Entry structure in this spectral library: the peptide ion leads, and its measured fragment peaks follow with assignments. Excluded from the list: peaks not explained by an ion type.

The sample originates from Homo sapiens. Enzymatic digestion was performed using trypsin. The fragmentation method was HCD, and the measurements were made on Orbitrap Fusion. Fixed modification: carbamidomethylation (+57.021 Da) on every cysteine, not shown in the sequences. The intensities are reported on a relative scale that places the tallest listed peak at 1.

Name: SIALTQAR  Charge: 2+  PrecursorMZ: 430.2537
{157.134, 0.06} internal IA-CO;{158.092, 0.03} y1-NH3;{173.129, 0.91} a2;{175.119, 0.14} y1;{185.129, 0.04} internal IA
{187.144, 0.02} internal LT-CO;{197.128, 0.01} internal LT-H2O;{201.124, 0.20} b2;{212.103, 0.01} internal TQ-H2O;{215.140, 0.01} internal LT
{229.130, 0.03} y2-NH3;{230.113, 0.06} internal TQ;{246.156, 0.03} y2;{254.150, 0.01} b3-H2O;{268.167, 0.01} internal ALT-H2O
{272.160, 0.06} b3;{286.176, 0.01} internal ALT;{301.151, 0.02} internal TQA;{357.186, 0.03} y3-NH3;{374.215, 0.04} y3
{414.234, 0.01} internal ALTQ;{457.254, 0.02} y4-H2O;{458.236, 0.04} y4-NH3;{475.263, 0.23} y4;{570.335, 0.02} y5-H2O
{571.322, 0.02} y5-NH3;{588.348, 0.24} y5;{641.374, 0.05} y6-H2O;{642.362, 0.05} y6-NH3;{659.384, 1.00} y6
Match confidence: 99%

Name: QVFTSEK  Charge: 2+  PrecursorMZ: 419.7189
{120.081, 1.00} immonium F;{129.102, 0.77} y1-H2O;{130.087, 0.39} y1-NH3;{147.113, 0.60} y1;{200.139, 0.10} a2
{210.124, 0.08} b2-H2O;{363.186, 0.16} y3;{375.198, 0.07} b3;{464.238, 0.16} y4;{611.303, 0.13} y5
{710.371, 0.07} y6
Match confidence: 95%

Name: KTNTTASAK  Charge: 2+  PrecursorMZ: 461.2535
{129.102, 1.00} y1-H2O;{130.086, 0.24} y1-NH3;{147.112, 0.25} y1;{305.181, 0.12} y3;{477.270, 0.10} y5
{578.313, 0.09} y6;{692.354, 0.21} y7;{776.378, 0.09} y8-NH3;{793.405, 0.44} y8
Match confidence: 99%

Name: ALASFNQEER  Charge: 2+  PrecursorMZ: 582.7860
{120.081, 0.13} immonium F;{157.134, 0.58} a2;{158.091, 0.03} y1-NH3;{159.076, 0.02} internal AS;{175.119, 0.16} y1
{185.128, 0.39} b2;{207.112, 0.07} internal SF-CO;{235.106, 0.04} internal SF;{256.165, 0.07} b3;{304.162, 0.10} y2
{433.204, 0.05} y3;{561.268, 0.09} y4;{658.281, 0.06} y5-NH3;{675.306, 0.31} y5;{822.374, 0.32} y6
{891.393, 0.04} y7-H2O;{909.407, 0.63} y7;{962.442, 0.05} y8-H2O;{963.423, 0.08} y8-NH3;{980.446, 1.00} y8
{1093.528, 0.02} y9
Match confidence: 99%